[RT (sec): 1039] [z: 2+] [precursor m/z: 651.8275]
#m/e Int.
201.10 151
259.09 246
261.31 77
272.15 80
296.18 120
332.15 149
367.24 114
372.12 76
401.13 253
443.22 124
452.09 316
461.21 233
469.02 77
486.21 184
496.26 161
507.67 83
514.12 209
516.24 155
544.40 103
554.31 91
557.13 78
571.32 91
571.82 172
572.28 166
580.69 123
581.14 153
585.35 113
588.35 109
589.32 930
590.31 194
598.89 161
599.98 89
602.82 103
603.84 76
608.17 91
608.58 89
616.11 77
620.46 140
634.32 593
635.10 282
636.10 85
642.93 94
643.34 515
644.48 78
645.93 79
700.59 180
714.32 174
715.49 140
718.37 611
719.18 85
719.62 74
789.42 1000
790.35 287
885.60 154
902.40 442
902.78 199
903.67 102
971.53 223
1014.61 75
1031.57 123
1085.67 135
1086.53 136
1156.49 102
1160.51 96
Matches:
1. AAEELAEKENAK [99%]
Formula: C54H91N15O22 | Precursor error: -4.5 ppm | Bonds covered: 10 of 11 | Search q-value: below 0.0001 | Source protein: Methyl-accepting transducer domain-containing protein (AB1Y20_018747, A0AB34JR13) | Species: Prymnesium parvum | Precursor neutral mass: 1301.640 Da
Fragment assignments: y2-NH3 (201.10); b3 (272.15); y3 (332.15); b4 (401.13); y4-H2O (443.22); y8 2+ (452.09); y4 (461.21); a5 (486.21); b5-H2O (496.26); b5 (514.12); y9 2+ (516.24); y5-H2O (571.32); y5-NH3 (572.28); b6 (585.35); y5 (589.32); y5 isotope (590.31); y11 2+ (616.11); parent-H2O 2+ (642.93); b7 (714.32); y6 (718.37); y6 isotope (719.18); y7 (789.42); y7 isotope (790.35); y8 (902.40); b9 (971.53); y9-NH3 (1014.61); y9 (1031.57); b11 (1156.49); y10 (1160.51)

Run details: The sample derives from Prymnesium parvum. Sample details: strain: 12B1; material: lyophilized cell pellet; extract: tryptic peptides (urea/SDS lysate). The protease used was trypsin. Fragmentation: CID; instrument: Orbitrap Fusion. Low-resolution MS/MS; allow 0.5 m/z on fragment masses.